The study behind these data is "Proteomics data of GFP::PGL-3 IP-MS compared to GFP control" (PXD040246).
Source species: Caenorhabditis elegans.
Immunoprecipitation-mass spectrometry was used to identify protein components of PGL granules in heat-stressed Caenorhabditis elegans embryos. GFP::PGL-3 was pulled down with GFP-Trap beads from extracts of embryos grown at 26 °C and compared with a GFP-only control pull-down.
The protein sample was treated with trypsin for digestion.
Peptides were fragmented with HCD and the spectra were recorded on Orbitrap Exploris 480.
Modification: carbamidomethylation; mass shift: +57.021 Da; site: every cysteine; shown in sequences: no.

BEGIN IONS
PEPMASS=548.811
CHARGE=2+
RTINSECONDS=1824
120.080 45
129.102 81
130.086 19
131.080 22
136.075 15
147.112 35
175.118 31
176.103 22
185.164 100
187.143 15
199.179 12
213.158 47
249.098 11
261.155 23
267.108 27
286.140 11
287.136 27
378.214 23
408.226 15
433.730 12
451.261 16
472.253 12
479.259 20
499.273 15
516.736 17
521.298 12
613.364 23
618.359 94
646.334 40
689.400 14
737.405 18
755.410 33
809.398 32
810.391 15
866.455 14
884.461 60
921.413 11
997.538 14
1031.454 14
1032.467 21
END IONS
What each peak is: y1 147.112; y2 261.155; y3 408.226; y4 521.298; y5 618.359; y6 755.410; y6²⁺ 378.214; y7 884.461; y8 997.538; y8²⁺ 499.273; b2 213.158; b4 479.259; b6 689.400; y1-H2O 129.102; y1-NH3 130.086; y7-H2O 866.455; y7-H2O²⁺ 433.730; a2 185.164; a4 451.261; internal-EH-H2O 249.098; internal-EH 267.108; internal-PLFN 472.253; imm(F) 120.080
Interpretation: VIEHPLFNK, high
Modified residues: none; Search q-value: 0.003; Source protein: Eukaryotic translation initiation factor 3 subunit B (eif-3.B, Q9XWI6); Location: 554-562; Protein's organism: Caenorhabditis elegans; Peptide ends: one end was not made by the enzyme